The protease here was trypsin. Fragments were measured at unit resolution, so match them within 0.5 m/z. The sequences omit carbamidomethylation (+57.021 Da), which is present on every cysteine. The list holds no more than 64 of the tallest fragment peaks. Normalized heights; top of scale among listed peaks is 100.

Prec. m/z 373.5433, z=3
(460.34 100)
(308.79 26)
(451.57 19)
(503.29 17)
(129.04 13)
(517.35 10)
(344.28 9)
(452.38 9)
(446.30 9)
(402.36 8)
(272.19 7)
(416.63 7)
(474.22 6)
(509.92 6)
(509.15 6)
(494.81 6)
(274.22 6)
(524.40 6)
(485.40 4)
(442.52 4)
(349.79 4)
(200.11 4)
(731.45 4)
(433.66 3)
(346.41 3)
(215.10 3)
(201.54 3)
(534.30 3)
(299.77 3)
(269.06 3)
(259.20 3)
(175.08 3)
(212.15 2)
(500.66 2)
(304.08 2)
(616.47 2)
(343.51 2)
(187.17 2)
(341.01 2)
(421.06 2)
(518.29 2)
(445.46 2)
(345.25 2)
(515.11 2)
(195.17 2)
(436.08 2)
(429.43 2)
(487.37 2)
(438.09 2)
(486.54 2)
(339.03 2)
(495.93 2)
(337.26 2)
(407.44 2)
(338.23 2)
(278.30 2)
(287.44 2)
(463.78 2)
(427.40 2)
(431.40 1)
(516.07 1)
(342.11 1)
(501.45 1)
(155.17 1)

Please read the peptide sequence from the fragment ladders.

The precursor's neutral mass is 1117.608 Da, given m/z 373.5433 and charge 3+.

y-ion series, C-terminus onward, starting at 19.018 (water plus a proton):
y1 175.08: +156.06 = R
y2 274.22: +99.14 = V
y3 402.36: +128.14 = K/Q
y4 517.35: +114.99 = D
y5 616.47: +99.12 = V
y6 731.45: +114.98 = D
Intact peptide (MH+) less the final y ion: 387.17 = a stretch of undetermined residues

b series, N-terminal residue first, counted from a proton (1.007):
b2 200.11: +199.10 = perhaps A + K/Q (order unknown)
b 503.29: +303.18 = perhaps F + R, or M(+15.99) + R (order unknown)

The complement of y 731.45 lies 188.06 from b 200.11: perhaps G + M, or S + T (order unknown)

What the steps support is {199.10}{188.06}DVD(K/Q)VR; they leave the rest open.

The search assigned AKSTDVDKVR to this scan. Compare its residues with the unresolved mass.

- AK: calculated 199.132, observed 199.10
- ST: calculated 188.080, observed 188.06
The peptide's calculated mass is 1117.609 Da.

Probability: 99%
Ion assignments: 175.08 = y1, 274.22 = y2, 402.36 = y3, 517.35 = y4, 616.47 = y5, 308.79 = y5^2, 731.45 = y6, 460.34 = y8^2, 524.40 = y9^2, 200.11 = b2, 503.29 = b5, 451.57 = y8-H2O^2, 344.28 = y9-H2O^3 or y9-NH3^3, 518.29 = y4 13C